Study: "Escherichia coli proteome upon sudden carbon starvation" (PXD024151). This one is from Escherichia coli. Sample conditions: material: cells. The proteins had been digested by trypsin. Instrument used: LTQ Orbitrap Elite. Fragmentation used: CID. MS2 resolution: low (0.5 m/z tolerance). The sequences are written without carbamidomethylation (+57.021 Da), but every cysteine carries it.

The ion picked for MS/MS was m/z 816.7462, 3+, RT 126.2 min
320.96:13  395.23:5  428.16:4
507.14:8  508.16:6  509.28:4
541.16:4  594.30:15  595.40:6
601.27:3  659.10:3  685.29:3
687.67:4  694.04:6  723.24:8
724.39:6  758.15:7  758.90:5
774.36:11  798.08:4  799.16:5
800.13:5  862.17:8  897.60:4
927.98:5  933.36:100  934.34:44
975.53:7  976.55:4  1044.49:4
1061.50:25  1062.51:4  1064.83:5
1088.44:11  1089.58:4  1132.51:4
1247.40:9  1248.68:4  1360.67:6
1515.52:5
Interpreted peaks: y8 (933.36) | y8 isotope (934.34) | y9 (1061.50) | y5 (594.30) | y3 (320.96) | b10 (1088.44) | y11 (1247.40) | y4 (507.14) | b8 (862.17) | y6 (723.24) | b9 (975.53) | b14 2+ (758.15) | y5 isotope (595.40) | y12 (1360.67) | b17 2+ (927.98) | b14 (1515.52) | y10 (1132.51) | b9 isotope (976.55) | b10 isotope (1089.58) | y9 isotope (1062.51) | y9-NH3 (1044.49) | b11 2+ (601.27) | b13-H2O 2+ (685.29)
Best hit: HQPPSEGEILLDAQPLESWSSK
Reliability: high
Calculated monoisotopic mass: 2447.1969 Da
Protein match: Iron(3+)-hydroxamate import ATP-binding protein FhuC (fhuC, P07821)
Measured neutral mass: 2447.217 Da